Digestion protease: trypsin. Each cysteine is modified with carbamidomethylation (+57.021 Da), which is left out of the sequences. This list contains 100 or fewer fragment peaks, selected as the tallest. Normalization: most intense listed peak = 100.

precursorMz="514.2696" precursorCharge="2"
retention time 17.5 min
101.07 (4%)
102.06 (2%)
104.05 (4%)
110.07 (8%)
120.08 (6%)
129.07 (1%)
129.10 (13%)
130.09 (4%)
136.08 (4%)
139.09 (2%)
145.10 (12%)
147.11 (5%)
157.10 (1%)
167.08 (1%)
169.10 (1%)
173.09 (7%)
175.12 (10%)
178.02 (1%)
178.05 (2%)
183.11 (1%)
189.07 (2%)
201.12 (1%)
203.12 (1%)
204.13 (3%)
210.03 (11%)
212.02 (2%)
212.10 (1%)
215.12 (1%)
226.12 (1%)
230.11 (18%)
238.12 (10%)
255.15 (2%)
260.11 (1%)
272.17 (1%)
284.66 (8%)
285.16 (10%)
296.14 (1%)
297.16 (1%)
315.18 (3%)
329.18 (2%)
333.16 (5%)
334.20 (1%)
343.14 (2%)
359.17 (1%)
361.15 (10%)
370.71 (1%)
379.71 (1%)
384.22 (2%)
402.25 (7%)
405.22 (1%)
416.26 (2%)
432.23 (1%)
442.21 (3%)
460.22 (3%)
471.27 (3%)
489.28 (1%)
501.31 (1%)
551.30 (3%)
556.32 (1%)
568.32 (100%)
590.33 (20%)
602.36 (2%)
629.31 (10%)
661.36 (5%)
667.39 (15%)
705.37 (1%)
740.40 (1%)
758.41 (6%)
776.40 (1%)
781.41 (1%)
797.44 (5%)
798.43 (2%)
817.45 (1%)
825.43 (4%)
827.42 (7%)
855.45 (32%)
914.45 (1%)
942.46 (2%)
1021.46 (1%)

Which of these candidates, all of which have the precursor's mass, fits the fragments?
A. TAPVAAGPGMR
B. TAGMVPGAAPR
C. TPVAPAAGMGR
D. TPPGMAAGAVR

It is B, TAGMVPGAAPR. Matched b and y ions stand at 5 for A, 13 for B, 1 for C and 2 for D.

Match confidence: 0.99
Annotation: 175.12 = y1+, 272.17 = y2+, 471.27 = y5+, 568.32 = y6+, 284.66 = y6++, 667.39 = y7+, 334.20 = y7++, 798.43 = y8+, 855.45 = y9+, 173.09 = b2+, 230.11 = b3+, 361.15 = b4+, 460.22 = b5+, 255.15 = y2-NH3+, 551.30 = y6-NH3+, 212.10 = b3-H2O+, 343.14 = b4-H2O+, 442.21 = b5-H2O+, 145.10 = a2+, 333.16 = a4+, 432.23 = a5+, 101.07 = int AG-CO, 129.07 = int AG, 169.10 = int AP, 189.07 = int GM, 226.12 = int PGA, 260.11 = int AGM, 297.16 = int PGAA, 359.17 = int AGMV, 104.05 = immonium M